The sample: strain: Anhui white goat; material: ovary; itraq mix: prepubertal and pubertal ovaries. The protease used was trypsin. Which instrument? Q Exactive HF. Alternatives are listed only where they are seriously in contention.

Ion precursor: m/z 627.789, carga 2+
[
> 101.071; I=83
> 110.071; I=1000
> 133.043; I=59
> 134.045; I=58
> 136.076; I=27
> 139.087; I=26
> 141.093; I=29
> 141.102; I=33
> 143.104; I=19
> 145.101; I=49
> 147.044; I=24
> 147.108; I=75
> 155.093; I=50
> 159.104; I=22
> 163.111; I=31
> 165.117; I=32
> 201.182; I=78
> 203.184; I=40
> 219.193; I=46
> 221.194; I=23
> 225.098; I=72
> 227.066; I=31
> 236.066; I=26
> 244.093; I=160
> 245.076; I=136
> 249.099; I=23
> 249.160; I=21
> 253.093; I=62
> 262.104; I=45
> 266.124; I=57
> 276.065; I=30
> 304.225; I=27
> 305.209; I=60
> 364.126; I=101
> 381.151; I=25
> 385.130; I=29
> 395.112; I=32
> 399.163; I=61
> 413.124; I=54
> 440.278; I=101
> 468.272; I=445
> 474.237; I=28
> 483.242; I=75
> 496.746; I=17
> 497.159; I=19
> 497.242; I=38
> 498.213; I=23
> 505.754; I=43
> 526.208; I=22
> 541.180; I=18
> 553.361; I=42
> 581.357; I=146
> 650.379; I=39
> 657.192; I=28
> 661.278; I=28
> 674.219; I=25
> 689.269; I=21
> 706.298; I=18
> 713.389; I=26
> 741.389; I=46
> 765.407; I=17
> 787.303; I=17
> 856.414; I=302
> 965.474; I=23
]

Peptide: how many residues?
Its length is 7 residues.

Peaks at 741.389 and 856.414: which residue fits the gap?
The peaks are 115.025 apart, matching aspartate (D) with residue mass 115.027.

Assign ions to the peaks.
y1 +D (134.045), y2 +Q (262.104), y3 +H (399.163), y5 +C(cam)D (674.219), y6 +I (787.303), b1 +(itraq8)-Y (468.272), b2 +I (581.357), b3 +C(cam) (741.389), b4 +D (856.414), b5^2 +H (497.242), y2-H2O (244.093), y2-NH3 (245.076), y3-H2O (381.151), y4-NH3 (497.159), y5-NH3 (657.192), a1 (440.278), a2 (553.361), a3 (713.389), internal DH-CO (225.098), internal DH (253.093), internal HQ (266.124), internal C(cam)D (276.065), internal C(cam)DH (413.124), internal IC(cam)DH (526.208), internal C(cam)DHQ (541.180), immonium Q (101.071), immonium H (110.071), immonium C(cam) (133.043), immonium Y (136.076)

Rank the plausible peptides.
(itraq8)-YIC(cam)DHQD - 98%

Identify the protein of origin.
Albumin (B3VHM9), residues 262 to 268; it is shared, with other genes numbering 1.